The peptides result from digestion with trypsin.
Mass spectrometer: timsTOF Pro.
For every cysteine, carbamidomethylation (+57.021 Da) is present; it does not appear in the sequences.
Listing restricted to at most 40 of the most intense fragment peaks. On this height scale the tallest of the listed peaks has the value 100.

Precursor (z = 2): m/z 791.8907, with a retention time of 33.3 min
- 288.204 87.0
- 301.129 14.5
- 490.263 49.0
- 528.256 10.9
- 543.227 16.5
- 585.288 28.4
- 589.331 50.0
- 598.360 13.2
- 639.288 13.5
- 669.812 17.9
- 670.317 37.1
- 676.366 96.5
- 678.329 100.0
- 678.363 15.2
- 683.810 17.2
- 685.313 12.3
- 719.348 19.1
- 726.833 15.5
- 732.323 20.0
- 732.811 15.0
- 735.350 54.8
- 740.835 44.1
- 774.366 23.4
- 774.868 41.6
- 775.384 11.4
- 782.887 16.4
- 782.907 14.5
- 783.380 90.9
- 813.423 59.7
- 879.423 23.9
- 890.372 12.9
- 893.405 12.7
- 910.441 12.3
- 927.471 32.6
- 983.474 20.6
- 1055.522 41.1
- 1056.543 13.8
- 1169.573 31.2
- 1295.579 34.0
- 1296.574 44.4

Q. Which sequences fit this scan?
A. {"INWNQNHSVSDLR": 0.99}

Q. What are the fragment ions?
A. {"y2+": 288.204, "y4+": 490.263, "y5+": 589.331, "y6+": 676.366, "y7+": 813.423, "y8+": 927.471, "y9+": 1055.522, "y10+": 1169.573, "y10++": 585.288, "y11++": 678.329, "y12++": 735.350, "b4+": 528.256, "b11+": 1295.579, "y8-NH3+": 910.441, "y11-NH3++": 669.812, "y12-NH3++": 726.833, "b5-NH3+": 639.288, "parent-H2O++": 782.887, "parent-NH3++": 783.380, "internal-NW": 301.129, "b11+ M+1": 1296.574}